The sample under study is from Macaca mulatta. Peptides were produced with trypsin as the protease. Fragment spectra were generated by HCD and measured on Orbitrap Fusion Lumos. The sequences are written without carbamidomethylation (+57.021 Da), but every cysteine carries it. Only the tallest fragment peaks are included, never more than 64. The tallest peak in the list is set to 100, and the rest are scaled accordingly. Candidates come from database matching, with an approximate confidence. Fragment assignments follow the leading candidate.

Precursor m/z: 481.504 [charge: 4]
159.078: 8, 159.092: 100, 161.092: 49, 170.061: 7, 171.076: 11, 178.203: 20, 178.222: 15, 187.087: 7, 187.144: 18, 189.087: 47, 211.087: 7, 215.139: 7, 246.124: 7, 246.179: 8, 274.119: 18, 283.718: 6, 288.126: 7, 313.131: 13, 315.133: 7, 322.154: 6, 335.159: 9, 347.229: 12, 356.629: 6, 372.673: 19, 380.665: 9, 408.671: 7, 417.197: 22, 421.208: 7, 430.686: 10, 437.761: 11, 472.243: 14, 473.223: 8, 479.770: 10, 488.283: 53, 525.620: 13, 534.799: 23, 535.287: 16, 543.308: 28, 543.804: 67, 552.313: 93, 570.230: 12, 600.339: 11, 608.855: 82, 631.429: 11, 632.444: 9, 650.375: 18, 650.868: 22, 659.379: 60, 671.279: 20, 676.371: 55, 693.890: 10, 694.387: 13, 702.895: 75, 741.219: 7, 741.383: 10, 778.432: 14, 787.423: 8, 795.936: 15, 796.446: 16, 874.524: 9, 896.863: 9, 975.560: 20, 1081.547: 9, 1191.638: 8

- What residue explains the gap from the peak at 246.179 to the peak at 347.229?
  With a residue mass of 101.048, threonine (T) matches the gap of 101.050.

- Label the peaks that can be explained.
  159.092 -> immonium W, 552.313 -> y9^2, 608.855 -> y10^2, 702.895 -> y12^2, 543.804 -> y9-NH3^2, 659.379 -> y11^2, 488.283 -> y8^2, 161.092 -> a2, 189.087 -> b2, 543.308 -> y9-H2O^2, 650.868 -> y11-NH3^2, 975.560 -> y8, 650.375 -> y11-H2O^2, 187.144 -> int TL-CO, 274.119 -> int SW, 795.936 -> y13^2, 694.387 -> y12-NH3^2, 347.229 -> y3, 631.429 -> y5, 437.761 -> y7^2, 171.076 -> b2-H2O, 600.339 -> y10-NH3^2, 479.770 -> y8-NH3^2, 693.890 -> y12-H2O^2, 246.179 -> y2, 787.423 -> y13-NH3^2, 159.078 -> int TG, 246.124 -> int SW-CO, 315.133 -> b4-H2O, 215.139 -> int TL

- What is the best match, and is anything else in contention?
  STGSWSTLQTQDRKTVK, probability 99%

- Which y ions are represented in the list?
  y2, y3, y5, y7, y8, y9, y10, y11, y12 and y13.

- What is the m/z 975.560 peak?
  The ion observed at m/z 975.560 is y8. It represents the last 8 residues (TQDRKTVK), charge 1+.

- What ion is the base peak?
  The peak at m/z 159.092 is immonium W: the immonium ion of tryptophan.

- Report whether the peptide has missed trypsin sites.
  Yes, 2; the enzyme did not cut after R13 and K14.